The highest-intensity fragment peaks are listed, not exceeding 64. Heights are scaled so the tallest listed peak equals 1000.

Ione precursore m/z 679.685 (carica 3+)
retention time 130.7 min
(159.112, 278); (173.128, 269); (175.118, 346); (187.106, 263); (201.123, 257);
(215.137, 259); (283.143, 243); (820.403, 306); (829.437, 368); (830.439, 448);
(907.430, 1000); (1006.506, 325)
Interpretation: ISTATNAVSSVVSAASDTVEK
Probability correct: 0.60
Neutral mass: 2036.033 Da
Peaks accounted for: 907.43 is y9 | 1006.51 is y10 | 820.40 is y8 | 159.11 is internal VS-CO | 173.13 is a2 | 187.11 is internal VS | 201.12 is b2

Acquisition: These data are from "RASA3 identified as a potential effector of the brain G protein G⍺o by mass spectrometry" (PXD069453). The biological source of the sample is Mus musculus. Recorded for this sample: material: whole brain lysate immunoprecipitate; treatment: control IgG IP; extract: gel plug in-gel tryptic digest. The digest was prepared with trypsin. The instrument in this experiment was Q Exactive Plus.